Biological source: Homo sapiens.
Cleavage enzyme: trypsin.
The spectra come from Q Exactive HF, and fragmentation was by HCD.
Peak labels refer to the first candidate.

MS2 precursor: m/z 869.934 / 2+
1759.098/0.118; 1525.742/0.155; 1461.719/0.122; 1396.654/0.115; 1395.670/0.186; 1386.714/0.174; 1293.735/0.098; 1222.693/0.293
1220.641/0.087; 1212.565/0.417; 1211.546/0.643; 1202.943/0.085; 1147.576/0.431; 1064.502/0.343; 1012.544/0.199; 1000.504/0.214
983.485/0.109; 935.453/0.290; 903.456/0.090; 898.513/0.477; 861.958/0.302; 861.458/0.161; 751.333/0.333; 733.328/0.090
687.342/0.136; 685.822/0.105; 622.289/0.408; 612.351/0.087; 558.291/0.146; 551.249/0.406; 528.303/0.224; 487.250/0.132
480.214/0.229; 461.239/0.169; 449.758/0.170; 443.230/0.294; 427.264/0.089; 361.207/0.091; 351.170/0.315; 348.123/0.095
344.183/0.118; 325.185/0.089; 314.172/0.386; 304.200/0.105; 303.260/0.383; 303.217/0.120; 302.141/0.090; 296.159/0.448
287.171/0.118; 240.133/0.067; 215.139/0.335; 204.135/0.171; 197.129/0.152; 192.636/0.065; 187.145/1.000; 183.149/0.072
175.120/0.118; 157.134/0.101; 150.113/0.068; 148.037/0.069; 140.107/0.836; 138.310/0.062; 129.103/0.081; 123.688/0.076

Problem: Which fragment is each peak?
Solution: 129.103 is y1-H2O+ | 187.145 is a2+ | 197.129 is b2-H2O+ | 204.135 is y2+ | 215.139 is b2+ | 287.171 is y3-CH4SO+ | 344.183 is b3+ | 348.123 is internal AEM[Oxidation] | 351.170 is y3+ | 443.230 is internal EK[Propionyl]F-H2O | 461.239 is internal EK[Propionyl]F | 480.214 is y4+ | 487.250 is y5-CH4SO+ | 528.303 is b4+ | 551.249 is y5+ | 558.291 is y6-CH4SO+ | 622.289 is y6+ | 751.333 is y7+ | 935.453 is y8+ | 1064.502 is y9+

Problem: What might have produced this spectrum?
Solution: TIEK[Propionyl]FEK[Propionyl]EAAEM[Oxidation]GK
Confidence: high, 90%

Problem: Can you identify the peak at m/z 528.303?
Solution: m/z 528.303: b4+, the first 4 residues (TIEK), charge 1+.

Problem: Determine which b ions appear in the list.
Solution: b2, b3 and b4.

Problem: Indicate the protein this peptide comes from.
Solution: Elongation factor 1-alpha 1 (EEF1A1, P68104), residues 38 to 51 (shared; other genes: 2).

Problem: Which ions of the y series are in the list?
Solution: y2, y3, y4, y5, y6, y7, y8 and y9.